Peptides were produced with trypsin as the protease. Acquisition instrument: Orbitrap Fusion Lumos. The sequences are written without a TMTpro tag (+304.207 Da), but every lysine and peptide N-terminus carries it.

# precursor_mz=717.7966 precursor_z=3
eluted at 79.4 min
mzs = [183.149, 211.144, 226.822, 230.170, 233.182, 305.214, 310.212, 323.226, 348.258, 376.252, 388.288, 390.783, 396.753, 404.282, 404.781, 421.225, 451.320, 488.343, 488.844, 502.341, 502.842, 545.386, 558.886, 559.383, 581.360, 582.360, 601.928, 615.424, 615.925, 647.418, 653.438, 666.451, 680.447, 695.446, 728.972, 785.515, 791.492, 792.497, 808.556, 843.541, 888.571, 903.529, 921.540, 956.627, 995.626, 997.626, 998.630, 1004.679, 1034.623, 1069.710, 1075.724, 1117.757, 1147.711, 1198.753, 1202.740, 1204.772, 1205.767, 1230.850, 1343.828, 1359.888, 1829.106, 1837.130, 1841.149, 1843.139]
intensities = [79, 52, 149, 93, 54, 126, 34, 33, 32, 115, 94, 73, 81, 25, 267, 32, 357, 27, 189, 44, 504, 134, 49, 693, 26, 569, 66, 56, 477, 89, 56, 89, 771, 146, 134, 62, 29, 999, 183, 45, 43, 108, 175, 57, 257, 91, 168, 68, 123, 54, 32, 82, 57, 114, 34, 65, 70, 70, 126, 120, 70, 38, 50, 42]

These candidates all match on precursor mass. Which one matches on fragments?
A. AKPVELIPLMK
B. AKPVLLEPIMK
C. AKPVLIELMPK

B (AKPVLLEPIMK). Matched b and y fragment ions: 17 for A, 23 for B and 19 for C.

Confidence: confident, 99%
Peak annotations:
183.149  int. PI-CO
211.144  int. PI
305.214  whole tag
310.212  int. PVL
348.258  a1
376.252  b1
396.753  y4^2+
404.781  b2^2+
451.320  y1
502.842  b4^2+
559.383  b5^2+
582.360  y2
615.925  b6^2+
680.447  b7^2+
695.446  y3
728.972  b8^2+
785.515  b9^2+
792.497  y4
808.556  b2
888.571  y10^2+
903.529  y5-H2O
921.540  y5
1004.679  b4
1034.623  y6
1117.757  b5
1147.711  y7
1230.850  b6
1343.828  y9
1359.888  b7